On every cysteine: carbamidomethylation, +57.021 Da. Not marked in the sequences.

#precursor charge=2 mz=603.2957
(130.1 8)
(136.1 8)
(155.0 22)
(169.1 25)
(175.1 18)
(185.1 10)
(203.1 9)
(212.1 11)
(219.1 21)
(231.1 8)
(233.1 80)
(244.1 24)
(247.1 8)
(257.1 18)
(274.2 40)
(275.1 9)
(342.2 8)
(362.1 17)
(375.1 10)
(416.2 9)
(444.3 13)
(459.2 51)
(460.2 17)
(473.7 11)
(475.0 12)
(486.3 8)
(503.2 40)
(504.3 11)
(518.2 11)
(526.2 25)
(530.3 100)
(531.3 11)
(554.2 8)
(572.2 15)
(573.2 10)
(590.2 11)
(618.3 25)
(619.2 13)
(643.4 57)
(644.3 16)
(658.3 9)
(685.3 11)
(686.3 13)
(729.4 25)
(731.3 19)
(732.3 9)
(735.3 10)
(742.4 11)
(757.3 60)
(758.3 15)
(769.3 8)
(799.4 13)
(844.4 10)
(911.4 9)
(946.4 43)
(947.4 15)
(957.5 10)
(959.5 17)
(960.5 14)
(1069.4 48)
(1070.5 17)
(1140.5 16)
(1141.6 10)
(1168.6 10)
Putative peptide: M[Oxidation]VDLIDGGDVR
Certainty: very high
Modified residues: oxidation on M1
Precursor error: +0.9 ppm
Intensity explained: 31%
Protein: RNA-binding S4 (Tery_4198, Q10X22)
Protein's organism: Trichodesmium erythraeum
Measured neutral mass: 1204.577 Da
Marked peaks:
- 175.1: y1+
- 219.1: a2+
- 247.1: b2+
- 274.2: y2+
- 362.1: b3+
- 486.3: y5-NH3+
- 503.2: y5+
- 504.3: y5+ isotope
- 530.3: y10++
- 618.3: y6+
- 619.2: y6+ isotope
- 685.3: b6-H2O+
- 731.3: y7+
- 732.3: y7+ isotope
- 742.4: b7-H2O+
- 799.4: b8-H2O+
- 844.4: y8+
- 959.5: y9+

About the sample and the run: Sample: Trichodesmium erythraeum IMS101. Sample details: strain: IMS101. Peptides were produced with trypsin as the protease. What were the spectra measured on? Orbitrap Fusion. Fragment masses are of low resolution, good to about 0.5 m/z.